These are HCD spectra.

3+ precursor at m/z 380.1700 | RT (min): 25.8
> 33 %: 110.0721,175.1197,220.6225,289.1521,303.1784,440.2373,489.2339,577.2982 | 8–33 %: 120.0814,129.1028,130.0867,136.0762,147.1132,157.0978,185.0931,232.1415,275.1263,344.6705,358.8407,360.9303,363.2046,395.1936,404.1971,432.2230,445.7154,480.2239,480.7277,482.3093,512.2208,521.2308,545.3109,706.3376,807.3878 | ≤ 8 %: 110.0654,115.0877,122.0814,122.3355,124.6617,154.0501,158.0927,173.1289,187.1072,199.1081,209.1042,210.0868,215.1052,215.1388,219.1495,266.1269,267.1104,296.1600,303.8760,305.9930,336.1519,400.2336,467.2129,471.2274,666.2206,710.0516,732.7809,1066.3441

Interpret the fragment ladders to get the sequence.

Since the precursor at m/z 380.1700 has charge 3+, its neutral mass is 1137.488 Da.

With water plus a proton (19.018) as the starting point, the y ladder from the C-terminus reads:
y1 175.1197: +156.1019 = R
y2 232.1415: +57.0218 = G
y3 303.1784: +71.0369 = A
y4 440.2373: +137.0589 = H
y5 577.2982: +137.0609 = H
y6 706.3376: +129.0394 = E
y7 807.3878: +101.0502 = T
Interval from the last y ion to the full peptide (MH+): 331.11 = a stretch of undetermined residues

That gives <gap 331.11>TEHHAGR; these steps do not settle the rest.

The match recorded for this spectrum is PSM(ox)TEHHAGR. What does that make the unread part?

PSM(ox) accounts for the 331.11 gap (calc. 331.120).
Calculated mass 1137.499 Da; observed 1137.488 Da.

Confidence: 0.90
Peak annotations:
ion	m/z
H immonium	110.07
a2	157.10
y1-NH3	158.09
y1	175.12
b2	185.09
HA internal	209.10
y4++	220.62
y2	232.14
HAG internal	266.13
EH internal	267.11
HH internal	275.13
y5++	289.15
y3	303.18
y6-H2O++	344.67
parent-CH4SO+++	358.84
y7-H2O++	395.19
y7++	404.20
y4	440.24
y9-CH4SO++	489.23
y9-H2O++	512.22
y9++	521.23
y5	577.30
y6	706.34
y7	807.39